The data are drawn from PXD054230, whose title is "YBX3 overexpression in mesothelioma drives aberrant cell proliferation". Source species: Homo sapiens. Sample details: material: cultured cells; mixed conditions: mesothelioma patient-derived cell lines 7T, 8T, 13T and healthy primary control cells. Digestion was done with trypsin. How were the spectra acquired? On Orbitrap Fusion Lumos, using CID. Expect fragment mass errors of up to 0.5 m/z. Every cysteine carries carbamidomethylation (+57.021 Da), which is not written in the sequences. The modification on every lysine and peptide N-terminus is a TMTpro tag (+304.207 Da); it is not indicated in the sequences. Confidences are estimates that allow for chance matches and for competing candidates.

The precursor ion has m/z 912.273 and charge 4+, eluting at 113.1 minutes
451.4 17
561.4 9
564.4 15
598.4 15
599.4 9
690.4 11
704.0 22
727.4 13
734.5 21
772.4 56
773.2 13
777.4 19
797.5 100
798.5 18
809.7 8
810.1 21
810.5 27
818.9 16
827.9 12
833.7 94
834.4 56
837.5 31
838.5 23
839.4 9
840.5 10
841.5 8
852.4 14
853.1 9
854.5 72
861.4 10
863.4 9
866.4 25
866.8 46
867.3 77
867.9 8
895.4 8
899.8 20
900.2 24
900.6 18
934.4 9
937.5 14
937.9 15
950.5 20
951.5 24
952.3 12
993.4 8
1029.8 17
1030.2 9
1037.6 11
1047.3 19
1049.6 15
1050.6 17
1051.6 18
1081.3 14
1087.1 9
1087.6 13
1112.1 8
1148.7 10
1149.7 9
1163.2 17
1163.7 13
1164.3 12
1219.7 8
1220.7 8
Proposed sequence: IKEDEDDKTVLDLAVVLFETATLR (prob. 0.90)
Modifications: only the fixed ones; Formula: C145[13C]21H276N32[15N]6O51; Monoisotopic mass: 3645.0698 Da; Share of listed intensity explained: 24%; Backbone bonds with an ion: 9 of 23; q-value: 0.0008; Source protein: Endoplasmin (HSP90B1, P14625); Protein's organism: Homo sapiens; Stretches of unproven order: I1-D7, K8-D12, T20-R24
Fragment assignments:
561.4 y5
690.4 y6
727.4 b7^2
772.4 b12^3
833.7 b14^3
837.5 y7
866.8 b15^3
950.5 y8
1049.6 y9
1148.7 y10
1219.7 y11
1220.7 y11 isotope